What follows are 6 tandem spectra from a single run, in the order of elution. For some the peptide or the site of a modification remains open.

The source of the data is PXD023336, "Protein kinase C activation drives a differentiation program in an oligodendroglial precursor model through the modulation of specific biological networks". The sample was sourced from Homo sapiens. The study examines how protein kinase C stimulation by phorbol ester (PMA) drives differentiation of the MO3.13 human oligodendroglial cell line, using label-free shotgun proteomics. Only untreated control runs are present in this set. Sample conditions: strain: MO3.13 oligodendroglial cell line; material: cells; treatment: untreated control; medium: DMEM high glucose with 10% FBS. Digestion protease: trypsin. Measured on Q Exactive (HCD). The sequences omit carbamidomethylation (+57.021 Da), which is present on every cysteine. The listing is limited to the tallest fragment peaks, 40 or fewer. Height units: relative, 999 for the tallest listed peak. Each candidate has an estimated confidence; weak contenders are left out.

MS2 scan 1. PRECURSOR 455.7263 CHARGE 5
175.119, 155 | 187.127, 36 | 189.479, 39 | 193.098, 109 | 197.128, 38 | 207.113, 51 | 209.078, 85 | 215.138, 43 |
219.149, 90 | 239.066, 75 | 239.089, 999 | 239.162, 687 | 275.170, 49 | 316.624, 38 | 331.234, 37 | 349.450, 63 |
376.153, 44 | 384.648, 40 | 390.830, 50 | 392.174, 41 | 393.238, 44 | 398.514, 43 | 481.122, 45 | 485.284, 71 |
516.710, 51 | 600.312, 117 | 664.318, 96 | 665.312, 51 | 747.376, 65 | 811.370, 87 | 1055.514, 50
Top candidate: no reliable match

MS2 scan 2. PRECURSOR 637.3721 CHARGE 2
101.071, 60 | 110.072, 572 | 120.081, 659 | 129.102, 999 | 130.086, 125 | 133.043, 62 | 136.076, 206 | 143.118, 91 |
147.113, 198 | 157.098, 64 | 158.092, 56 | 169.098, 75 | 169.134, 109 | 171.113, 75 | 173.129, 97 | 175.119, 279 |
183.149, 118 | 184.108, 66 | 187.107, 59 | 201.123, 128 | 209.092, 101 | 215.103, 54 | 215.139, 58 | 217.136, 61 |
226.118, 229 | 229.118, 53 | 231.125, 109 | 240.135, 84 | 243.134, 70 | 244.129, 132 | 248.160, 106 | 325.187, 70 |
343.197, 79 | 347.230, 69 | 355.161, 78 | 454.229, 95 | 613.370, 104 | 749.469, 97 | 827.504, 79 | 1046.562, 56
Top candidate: DKVDVASVIVTK
Probability: 0.90
Peak identities:
mz,ion
147.113,y1
248.160,y2
347.230,y3
244.129,b2
343.197,b3
129.102,y1-H2O
130.086,y1-NH3
226.118,b2-H2O
325.187,b3-H2O

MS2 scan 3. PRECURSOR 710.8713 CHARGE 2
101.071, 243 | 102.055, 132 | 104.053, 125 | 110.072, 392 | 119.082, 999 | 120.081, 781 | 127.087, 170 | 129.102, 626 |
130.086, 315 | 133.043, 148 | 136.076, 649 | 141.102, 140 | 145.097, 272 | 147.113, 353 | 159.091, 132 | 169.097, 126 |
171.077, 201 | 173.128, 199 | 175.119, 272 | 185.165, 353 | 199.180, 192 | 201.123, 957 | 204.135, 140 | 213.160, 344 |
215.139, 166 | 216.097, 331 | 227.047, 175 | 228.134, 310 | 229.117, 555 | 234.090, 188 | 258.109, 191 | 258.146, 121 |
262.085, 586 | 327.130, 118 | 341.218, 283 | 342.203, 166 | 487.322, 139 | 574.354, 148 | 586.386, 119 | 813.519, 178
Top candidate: TCSQMAGVVQLVK
Probability: 0.90
Peak identities:
mz,ion
147.113,y1
487.322,y4
586.386,y5
813.519,y8
262.085,b2
129.102,y1-H2O
130.086,y1-NH3
234.090,a2
101.071,imm(Q)
104.053,imm(M)
133.043,imm(C(cam))

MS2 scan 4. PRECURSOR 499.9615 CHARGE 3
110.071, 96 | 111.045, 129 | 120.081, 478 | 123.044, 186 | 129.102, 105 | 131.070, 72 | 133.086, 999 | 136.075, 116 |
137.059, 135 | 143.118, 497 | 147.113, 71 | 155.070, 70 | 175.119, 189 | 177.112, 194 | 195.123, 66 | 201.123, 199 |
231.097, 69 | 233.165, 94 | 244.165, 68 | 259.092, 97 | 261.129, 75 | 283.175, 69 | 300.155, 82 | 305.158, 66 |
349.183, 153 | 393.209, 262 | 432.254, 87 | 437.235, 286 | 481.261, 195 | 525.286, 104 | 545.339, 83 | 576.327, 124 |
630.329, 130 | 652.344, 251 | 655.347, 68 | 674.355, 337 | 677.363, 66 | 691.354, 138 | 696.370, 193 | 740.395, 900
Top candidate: KLQAALEQALERK
Probability: 0.60
Peak identities:
mz,ion
147.113,y1
432.254,y3
545.339,y4
437.235,y7^2
129.102,y1-H2O
177.112,b3-NH3^2

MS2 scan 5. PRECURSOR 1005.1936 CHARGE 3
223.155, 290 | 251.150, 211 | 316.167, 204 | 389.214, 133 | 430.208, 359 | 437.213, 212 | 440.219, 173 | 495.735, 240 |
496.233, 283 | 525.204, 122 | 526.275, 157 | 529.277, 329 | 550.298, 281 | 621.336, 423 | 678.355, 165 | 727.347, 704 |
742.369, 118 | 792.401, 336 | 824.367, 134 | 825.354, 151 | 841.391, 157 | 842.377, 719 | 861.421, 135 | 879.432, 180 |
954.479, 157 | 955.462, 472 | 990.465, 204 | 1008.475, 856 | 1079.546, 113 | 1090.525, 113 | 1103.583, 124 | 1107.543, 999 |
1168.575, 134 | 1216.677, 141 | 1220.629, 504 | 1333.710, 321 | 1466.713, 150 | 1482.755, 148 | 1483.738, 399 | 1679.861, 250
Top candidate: KLELDILPLQEANAELSEKSGM[Oxidation]LQAEK
Probability: 0.60
Peak identities:
mz,ion
792.401,y7
879.432,y8
440.219,y8^2
861.421,y16^2

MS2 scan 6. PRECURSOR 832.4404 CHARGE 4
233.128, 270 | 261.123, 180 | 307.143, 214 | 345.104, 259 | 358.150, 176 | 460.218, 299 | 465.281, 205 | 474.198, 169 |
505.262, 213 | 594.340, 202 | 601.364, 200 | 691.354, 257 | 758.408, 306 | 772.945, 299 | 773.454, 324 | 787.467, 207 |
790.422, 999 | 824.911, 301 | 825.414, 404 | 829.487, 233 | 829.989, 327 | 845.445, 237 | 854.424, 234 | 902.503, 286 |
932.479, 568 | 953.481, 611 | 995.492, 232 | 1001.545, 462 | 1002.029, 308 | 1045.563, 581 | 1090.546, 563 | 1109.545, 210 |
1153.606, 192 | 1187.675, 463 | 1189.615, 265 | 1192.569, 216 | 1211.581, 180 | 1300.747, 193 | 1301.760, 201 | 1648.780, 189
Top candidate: no peptide assigned